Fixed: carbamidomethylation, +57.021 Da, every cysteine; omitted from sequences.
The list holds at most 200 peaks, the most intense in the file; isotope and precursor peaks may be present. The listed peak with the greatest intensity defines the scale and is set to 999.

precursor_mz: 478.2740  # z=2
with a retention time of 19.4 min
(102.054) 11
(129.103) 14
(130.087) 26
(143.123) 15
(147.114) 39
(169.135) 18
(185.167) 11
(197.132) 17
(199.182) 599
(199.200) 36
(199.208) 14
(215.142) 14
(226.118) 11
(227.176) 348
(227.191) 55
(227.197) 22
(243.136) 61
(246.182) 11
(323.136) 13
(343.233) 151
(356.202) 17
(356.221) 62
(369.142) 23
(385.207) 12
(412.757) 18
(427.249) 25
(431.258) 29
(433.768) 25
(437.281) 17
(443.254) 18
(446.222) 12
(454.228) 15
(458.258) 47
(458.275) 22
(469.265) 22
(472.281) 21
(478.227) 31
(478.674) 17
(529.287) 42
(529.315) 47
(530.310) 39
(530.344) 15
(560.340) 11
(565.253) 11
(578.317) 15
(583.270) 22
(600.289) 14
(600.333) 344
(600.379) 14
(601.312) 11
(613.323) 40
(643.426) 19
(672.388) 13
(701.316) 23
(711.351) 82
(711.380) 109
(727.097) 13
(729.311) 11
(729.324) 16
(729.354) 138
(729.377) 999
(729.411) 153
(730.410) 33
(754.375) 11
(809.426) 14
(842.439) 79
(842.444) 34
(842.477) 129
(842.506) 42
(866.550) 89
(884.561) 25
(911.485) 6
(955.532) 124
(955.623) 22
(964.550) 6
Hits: {"LLEAADPVK": 0.99}
Modified residues: none | Elemental formula: C43H74N10O14 | Error: -5.4 ppm | Matched intensity: 65% | Backbone bonds with an ion: 8 of 8 | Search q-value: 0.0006
Matched peaks: 147.114 = y1, 246.182 = y2, 343.233 = y3, 458.258 = y4, 600.333 = y6, 729.377 = y7, 842.477 = y8, 227.176 = b2, 356.221 = b3, 427.249 = b4, 613.323 = b6, 809.426 = b8, 129.103 = y1-H2O, 130.087 = y1-NH3, 711.380 = y7-H2O, 199.182 = a2, 469.265 = parent-H2O 2+, 243.136 = int(LE), 385.207 = int(LEAA), 102.054 = immonium E

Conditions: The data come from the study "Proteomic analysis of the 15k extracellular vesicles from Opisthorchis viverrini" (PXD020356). The biological source of the sample is Opisthorchis viverrini. Sample conditions: material: extracellular vesicles pelleting at 15,000 g (microvesicles); extract: EV cargo (luminal) proteins. The protein sample was treated with trypsin for digestion. Instrument = TripleTOF 6600.